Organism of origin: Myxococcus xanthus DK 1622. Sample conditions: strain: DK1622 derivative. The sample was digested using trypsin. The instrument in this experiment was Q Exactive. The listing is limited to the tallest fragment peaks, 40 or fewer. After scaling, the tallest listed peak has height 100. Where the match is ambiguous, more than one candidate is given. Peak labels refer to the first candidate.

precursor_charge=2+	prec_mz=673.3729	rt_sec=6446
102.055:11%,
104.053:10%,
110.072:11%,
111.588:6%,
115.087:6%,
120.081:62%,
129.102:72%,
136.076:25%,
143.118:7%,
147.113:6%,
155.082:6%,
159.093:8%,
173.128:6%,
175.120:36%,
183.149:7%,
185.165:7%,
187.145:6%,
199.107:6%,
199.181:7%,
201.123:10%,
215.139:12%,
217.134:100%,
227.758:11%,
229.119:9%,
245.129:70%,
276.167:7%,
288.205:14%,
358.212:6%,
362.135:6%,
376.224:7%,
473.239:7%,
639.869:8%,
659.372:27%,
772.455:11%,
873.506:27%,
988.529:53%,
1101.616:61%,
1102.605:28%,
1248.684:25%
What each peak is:
217.134,a2
245.129,b2
120.081,imm F
1101.616,y9
988.529,y8
175.120,y1
873.506,y7
659.372,y5
1248.684,y10
288.205,y2
215.139,internal TI
102.055,imm E
772.455,y6
201.123,internal LD-CO
229.119,internal LD
473.239,b4
358.212,b3
187.145,internal TI-CO
Potential peptides: {"PFLDTIIEELR": 0.99}
Molecular formula: C62H100N14O19
Theoretical neutral mass: 1344.7289 Da
Intensity explained: 68%
Bond coverage: 8 of 10
Stretches of unproven order: I7-E9